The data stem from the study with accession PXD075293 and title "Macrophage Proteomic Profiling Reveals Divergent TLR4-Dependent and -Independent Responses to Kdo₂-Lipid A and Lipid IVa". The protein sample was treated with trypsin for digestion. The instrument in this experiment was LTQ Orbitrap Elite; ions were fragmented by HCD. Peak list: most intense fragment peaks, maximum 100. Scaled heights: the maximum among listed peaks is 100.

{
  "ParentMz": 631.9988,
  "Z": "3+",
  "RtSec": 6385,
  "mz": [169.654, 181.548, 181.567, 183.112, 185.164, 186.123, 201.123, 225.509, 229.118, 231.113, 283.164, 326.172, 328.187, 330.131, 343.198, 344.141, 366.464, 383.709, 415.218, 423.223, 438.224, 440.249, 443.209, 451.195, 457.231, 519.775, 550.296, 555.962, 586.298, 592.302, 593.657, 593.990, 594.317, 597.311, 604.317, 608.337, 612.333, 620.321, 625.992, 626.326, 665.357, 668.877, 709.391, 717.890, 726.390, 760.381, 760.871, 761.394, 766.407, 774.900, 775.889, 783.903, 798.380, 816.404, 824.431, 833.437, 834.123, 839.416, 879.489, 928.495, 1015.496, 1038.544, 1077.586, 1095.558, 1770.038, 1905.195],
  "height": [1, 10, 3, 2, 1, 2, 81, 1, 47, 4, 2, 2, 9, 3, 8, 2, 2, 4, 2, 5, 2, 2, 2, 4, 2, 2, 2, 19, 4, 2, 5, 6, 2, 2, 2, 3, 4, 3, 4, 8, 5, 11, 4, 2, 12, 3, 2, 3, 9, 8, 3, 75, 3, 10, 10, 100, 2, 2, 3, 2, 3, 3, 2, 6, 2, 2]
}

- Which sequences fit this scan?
  DLVDDLKSELTGK[+57.0215]FEK
Est. probability: 85%

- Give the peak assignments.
  201.123 a2; 229.118 b2; 328.187 b3; 330.131 internal VDD; 383.709 y6^2; 415.218 a4; 423.223 y3; 440.249 y7^2; 443.209 b4; 555.962 y14^3; 593.657 y15^3; 593.990 y15^3+i; 608.337 y4; 612.333 y10^2; 625.992 p-H2O^3; 626.326 p-NH3^3; 665.357 y5; 668.877 y11^2; 726.390 y12^2; 766.407 y6; 774.900 y13-H2O^2; 783.903 y13^2; 824.431 y14-H2O^2; 833.437 y14^2; 879.489 y7; 1015.496 b9; 1095.558 y9